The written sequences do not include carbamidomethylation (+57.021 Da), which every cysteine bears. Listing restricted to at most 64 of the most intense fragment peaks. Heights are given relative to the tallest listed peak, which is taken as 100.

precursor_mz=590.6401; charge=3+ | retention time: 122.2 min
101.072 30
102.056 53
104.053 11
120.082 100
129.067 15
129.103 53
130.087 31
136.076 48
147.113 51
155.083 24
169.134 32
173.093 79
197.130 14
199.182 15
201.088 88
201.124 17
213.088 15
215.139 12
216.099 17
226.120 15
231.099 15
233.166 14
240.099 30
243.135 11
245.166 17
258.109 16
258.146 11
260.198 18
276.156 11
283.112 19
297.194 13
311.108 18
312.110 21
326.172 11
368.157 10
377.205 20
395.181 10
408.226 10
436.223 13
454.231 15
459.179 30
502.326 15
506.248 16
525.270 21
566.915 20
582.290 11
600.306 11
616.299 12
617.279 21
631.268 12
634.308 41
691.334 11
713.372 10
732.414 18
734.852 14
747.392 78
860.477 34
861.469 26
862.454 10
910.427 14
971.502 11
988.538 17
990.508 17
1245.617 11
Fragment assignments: [(101.072, "immonium Q"), (102.056, "immonium E"), (129.103, "y1-H2O"), (130.087, "y1-NH3"), (147.113, "y1"), (173.093, "a2"), (201.088, "b2"), (226.120, "AGP internal"), (240.099, "EAG-H2O internal"), (258.109, "EAG internal"), (258.146, "y2-H2O"), (276.156, "y2"), (326.172, "PVE internal"), (377.205, "y3"), (454.231, "PVEQ internal"), (506.248, "y4"), (525.270, "b6"), (582.290, "PVEQQ internal"), (616.299, "y5-H2O"), (617.279, "y5-NH3"), (634.308, "y5"), (747.392, "y6"), (860.477, "y7"), (910.427, "b9"), (971.502, "y8-NH3"), (988.538, "y8")]
Best match: AEAGPVEQQLLQETEK 99%
Modified residues: none; Monoisotopic mass: 1768.8843 Da; Bonds covered: 10 of 15; Protein: A-kinase anchor protein 9 (AKAP9, Q99996); Position in protein: 1985-2000; Residues the ladder does not order: A1-E2, A3-V6, E7-Q8

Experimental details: The sample was sourced from Homo sapiens. The sample: material: colorectal tissue, microdissected cells (FFPE); clinical group: adenoma. The protease here was trypsin. The experiment used HCD for fragmentation.